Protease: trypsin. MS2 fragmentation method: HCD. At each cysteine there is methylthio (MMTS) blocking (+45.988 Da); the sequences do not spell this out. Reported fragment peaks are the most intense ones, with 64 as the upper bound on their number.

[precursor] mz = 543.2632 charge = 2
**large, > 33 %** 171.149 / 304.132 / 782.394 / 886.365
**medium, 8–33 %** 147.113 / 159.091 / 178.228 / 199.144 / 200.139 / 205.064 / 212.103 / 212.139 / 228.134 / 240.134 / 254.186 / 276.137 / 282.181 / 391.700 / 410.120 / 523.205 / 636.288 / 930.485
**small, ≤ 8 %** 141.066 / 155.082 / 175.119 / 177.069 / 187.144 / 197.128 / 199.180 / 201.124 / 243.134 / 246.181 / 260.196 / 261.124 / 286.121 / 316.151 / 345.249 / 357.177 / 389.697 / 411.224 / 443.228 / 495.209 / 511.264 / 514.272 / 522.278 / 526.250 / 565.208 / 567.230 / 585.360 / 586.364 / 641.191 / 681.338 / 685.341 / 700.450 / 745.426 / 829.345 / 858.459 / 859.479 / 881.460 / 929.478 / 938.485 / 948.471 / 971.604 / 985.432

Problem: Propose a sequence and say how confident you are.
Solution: M(ox)GVPYCIIK [99%]

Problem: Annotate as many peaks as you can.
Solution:
782.394	y_6+
304.132	b_3+
205.064	b_2+
523.205	internal PYCI
240.134	b_3-CH4SO+
410.120	internal PYC
276.137	a_3+
147.113	y_1+
391.700	y_6++
636.288	internal PYCII
522.278	y_4+
511.264	prec-CH4SO++
260.196	y_2+
938.485	y_8+
881.460	y_7+
286.121	b_3-H2O+
141.066	b_2-CH4SO+
685.341	y_5+
177.069	a_2+

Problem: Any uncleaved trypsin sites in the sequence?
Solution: The peptide contains none.

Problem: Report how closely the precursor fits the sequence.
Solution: Calculated m/z: 543.2632; error: -0.1 ppm.

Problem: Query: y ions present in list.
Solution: y1, y2, y4, y5, y6, y7 and y8.

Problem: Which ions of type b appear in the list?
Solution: b2 and b3.